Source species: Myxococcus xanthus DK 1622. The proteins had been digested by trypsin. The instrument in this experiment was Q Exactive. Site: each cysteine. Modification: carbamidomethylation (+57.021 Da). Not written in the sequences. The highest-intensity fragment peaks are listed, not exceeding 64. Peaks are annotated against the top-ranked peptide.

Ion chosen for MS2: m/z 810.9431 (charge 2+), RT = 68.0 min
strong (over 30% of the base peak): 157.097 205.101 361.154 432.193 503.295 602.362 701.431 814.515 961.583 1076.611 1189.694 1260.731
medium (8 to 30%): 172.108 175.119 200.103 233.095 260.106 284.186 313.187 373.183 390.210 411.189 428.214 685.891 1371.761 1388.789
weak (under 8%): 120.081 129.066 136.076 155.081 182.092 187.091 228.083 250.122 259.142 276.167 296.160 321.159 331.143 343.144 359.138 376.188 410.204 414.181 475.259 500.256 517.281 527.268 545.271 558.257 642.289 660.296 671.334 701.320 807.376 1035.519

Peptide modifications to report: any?
No modifications to list.

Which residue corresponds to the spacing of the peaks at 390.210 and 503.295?
The residue matching the gap of 113.085 is leucine or isoleucine (L/I), residue mass 113.084.

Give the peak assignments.
175.119 (y1 +R) | 276.167 (y2 +T) | 390.210 (y3 +N) | 503.295 (y4 +I) | 602.362 (y5 +V) | 701.431 (y6 +V) | 814.515 (y7 +L) | 961.583 (y8 +F) | 1076.611 (y9 +D) | 1189.694 (y10 +L) | 1260.731 (y11 +A) | 1388.789 (y12 +Q) | 233.095 (b2 +TM) | 361.154 (b3 +Q) | 432.193 (b4 +A) | 545.271 (b5 +L) | 660.296 (b6 +D) | 807.376 (b7 +F) | 259.142 (y2-17) | 373.183 (y3-17) | 1371.761 (y12-17) | 685.891 (y12-18(2+)) | 343.144 (b3-18) | 414.181 (b4-18) | 527.268 (b5-18) | 642.289 (b6-18) | 205.101 (a2) | 517.281 (a5) | 172.108 (internal QA-28) | 200.103 (internal QA) | 260.106 (internal MQ) | 313.187 (internal QAL) | 331.143 (internal MQA) | 376.188 (internal LDF) | 428.214 (internal QALD) | 475.259 (internal DFLV) | 120.081 (immonium F)

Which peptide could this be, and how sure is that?
TMQALDFLVVINTR
Match confidence: almost certain

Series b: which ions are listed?
b2, b3, b4, b5, b6 and b7.